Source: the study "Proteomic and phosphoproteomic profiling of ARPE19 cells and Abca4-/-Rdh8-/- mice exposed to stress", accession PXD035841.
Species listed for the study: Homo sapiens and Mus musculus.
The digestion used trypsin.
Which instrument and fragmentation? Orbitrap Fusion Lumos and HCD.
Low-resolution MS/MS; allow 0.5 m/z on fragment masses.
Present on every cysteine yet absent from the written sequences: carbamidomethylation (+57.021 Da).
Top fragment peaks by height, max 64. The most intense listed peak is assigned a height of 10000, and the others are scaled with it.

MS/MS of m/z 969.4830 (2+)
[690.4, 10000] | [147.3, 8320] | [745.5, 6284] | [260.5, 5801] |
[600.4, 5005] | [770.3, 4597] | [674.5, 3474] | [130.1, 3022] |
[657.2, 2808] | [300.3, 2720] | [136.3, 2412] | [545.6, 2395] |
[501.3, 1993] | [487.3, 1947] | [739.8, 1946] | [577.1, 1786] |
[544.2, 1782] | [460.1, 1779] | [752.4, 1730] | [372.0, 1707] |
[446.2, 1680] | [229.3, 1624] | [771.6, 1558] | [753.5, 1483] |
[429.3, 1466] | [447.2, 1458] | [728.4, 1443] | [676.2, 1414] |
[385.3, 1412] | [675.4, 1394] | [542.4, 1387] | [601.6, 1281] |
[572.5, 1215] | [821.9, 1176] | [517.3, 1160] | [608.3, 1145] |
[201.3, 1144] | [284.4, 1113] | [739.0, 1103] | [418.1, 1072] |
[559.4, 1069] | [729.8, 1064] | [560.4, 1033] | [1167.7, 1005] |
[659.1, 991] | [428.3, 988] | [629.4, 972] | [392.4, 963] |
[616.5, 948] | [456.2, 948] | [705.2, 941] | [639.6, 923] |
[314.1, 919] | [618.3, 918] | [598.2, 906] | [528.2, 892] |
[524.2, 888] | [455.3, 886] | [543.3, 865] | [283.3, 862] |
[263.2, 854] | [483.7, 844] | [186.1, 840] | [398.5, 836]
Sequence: LDSGQVGLYPANYVEAIQ as its M+1 isotope 0.55; LDSGQVGLYPAN(deam)YVEAIQ 0.30
Protein: Protein kinase C and casein kinase substrate in neurons protein 2 (Pacsin2, Q9WVE8)
What each peak is (first sequence):
- y1-NH3, 130.1
- imm Y, 136.3
- y1, 147.3
- a2, 201.3
- b2, 229.3
- y2, 260.5
- y4, 460.1
- b5, 501.3
- y5-NH3, 542.4
- y5, 559.4
- a6, 572.5
- b6, 600.4
- b6 isotope, 601.6
- a7, 629.4
- b8-H2O, 752.4
- b8, 770.3
- y10, 1167.7